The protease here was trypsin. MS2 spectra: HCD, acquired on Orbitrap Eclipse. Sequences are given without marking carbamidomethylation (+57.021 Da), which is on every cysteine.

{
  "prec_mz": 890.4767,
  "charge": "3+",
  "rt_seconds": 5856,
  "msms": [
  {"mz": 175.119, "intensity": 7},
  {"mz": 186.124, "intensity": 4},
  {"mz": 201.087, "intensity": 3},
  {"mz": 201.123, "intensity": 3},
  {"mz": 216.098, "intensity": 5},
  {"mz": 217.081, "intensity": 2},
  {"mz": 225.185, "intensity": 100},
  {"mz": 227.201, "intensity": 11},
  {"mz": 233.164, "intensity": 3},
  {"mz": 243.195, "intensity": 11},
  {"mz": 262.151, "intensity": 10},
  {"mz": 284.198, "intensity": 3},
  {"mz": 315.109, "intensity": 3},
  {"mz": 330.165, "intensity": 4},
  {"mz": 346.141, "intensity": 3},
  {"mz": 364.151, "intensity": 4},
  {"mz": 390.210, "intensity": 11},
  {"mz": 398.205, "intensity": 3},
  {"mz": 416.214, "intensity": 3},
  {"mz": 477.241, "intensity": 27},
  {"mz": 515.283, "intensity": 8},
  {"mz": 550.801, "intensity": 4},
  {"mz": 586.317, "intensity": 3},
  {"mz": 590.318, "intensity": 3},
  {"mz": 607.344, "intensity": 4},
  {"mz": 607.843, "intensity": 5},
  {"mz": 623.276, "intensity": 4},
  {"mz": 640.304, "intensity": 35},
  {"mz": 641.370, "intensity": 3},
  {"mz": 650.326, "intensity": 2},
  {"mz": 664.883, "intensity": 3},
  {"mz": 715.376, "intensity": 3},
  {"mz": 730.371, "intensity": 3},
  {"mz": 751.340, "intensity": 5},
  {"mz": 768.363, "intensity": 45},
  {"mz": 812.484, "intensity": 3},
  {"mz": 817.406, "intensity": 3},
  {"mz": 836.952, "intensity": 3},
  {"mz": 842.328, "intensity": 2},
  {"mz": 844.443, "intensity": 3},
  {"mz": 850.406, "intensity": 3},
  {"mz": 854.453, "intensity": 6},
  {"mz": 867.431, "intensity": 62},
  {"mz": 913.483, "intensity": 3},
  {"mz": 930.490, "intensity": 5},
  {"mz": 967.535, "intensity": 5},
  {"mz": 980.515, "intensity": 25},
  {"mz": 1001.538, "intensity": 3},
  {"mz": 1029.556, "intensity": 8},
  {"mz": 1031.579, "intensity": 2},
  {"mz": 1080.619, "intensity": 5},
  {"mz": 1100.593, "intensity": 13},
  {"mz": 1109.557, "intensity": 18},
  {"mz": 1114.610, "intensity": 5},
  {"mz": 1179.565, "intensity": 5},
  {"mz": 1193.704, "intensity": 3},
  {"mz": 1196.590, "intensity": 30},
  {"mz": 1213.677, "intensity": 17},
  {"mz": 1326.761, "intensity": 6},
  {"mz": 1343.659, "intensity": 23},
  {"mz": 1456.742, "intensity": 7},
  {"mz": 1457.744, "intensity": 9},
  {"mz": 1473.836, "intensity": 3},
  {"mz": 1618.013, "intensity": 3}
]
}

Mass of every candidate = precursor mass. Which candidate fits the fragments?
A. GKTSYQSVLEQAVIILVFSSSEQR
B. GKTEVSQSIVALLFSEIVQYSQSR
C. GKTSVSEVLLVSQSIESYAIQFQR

(B)

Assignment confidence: firm
Identified fragments:
y1 175.119
b2 186.124
internal-SI 201.123
internal-SQ 216.098
internal-SE 217.081
y2 262.151
internal-IVA 284.198
internal-TEV 330.165
internal-FSE-H2O 346.141
internal-FSE 364.151
y3 390.210
b4-H2O 398.205
b4 416.214
y4 477.241
b5 515.283
b11^2 550.801
b12^2 607.344
b12^2 iso1 607.843
y5-NH3 623.276
y5 640.304
b7 730.371
y6-NH3 751.340
y6 768.363
b8 817.406
y7-NH3 850.406
y7 867.431
b9 930.490
y8 980.515
b10 1029.556
b11 1100.593
y9 1109.557
y10-NH3 1179.565
y10 1196.590
b12 1213.677
b13 1326.761
y11 1343.659
y12 1456.742
y12 iso1 1457.744
b14 1473.836